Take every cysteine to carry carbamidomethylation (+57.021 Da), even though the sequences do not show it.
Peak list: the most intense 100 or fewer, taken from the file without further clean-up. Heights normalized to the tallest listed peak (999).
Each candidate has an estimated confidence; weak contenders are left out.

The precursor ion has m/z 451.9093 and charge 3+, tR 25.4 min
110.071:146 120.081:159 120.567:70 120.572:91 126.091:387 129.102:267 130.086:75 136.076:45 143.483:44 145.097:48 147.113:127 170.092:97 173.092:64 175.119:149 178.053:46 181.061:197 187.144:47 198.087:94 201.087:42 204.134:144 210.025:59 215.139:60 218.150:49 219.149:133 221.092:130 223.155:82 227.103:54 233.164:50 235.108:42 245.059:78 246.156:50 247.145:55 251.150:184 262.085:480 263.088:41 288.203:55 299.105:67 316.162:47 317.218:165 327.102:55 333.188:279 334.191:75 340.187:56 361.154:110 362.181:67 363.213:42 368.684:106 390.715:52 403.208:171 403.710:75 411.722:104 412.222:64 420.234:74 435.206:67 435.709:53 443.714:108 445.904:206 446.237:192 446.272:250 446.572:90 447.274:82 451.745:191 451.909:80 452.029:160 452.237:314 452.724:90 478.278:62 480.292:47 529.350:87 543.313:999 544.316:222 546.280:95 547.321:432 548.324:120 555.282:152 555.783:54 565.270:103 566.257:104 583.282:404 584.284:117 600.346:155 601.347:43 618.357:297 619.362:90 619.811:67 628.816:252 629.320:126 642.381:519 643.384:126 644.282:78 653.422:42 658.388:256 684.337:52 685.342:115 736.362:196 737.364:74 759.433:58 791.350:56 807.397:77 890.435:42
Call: HLEGEK(ac)ATLSAR (90%)
Mods: acetylation on K6
Chemical formula: C57H96N18O20
Mass error: +0.9 ppm
Cleavages seen: 8 of 11
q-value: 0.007
Protein match: Mitotic chromosome and X-chromosome-associated protein mix-1 (mix-1, Q09591)
Protein's organism: Caenorhabditis elegans
Neutral mass: 1352.706 Da
Order not shown by the fragments: H1-L2, E3-E5
Labelled peaks:
m/z 175.119: y1
m/z 246.156: y2
m/z 333.188: y3
m/z 446.272: y4
m/z 547.321: y5
m/z 618.357: y6
m/z 251.150: b2
m/z 566.257: b5
m/z 736.362: b6
m/z 368.684: b6^2
m/z 807.397: b7
m/z 316.162: y3-17
m/z 600.346: y6-18
m/z 362.181: b3-18
m/z 890.435: b8-18
m/z 223.155: a2
m/z 445.904: precursor-18^3
m/z 451.909: precursor^3
m/z 110.071: Imm-H
m/z 126.091: Imm-K(ac)-17
m/z 334.191: y3 13C
m/z 446.237: precursor-18^3 13C
m/z 446.572: precursor-18^3 13C2
m/z 447.274: y4 13C
m/z 548.324: y5 13C
m/z 601.347: y6-18 13C
m/z 619.362: y6 13C
m/z 737.364: b6 13C

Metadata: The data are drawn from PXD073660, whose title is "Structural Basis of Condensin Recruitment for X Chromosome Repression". The sample comes from Caenorhabditis elegans. Experimental condition: treatment: BS3 cross-linking; dose: 0.5 mM BS3; extract: in-gel trypsin digest of cross-linked bands. Protein digestion was performed with trypsin. Measurements were performed with Orbitrap Ascend as the instrument.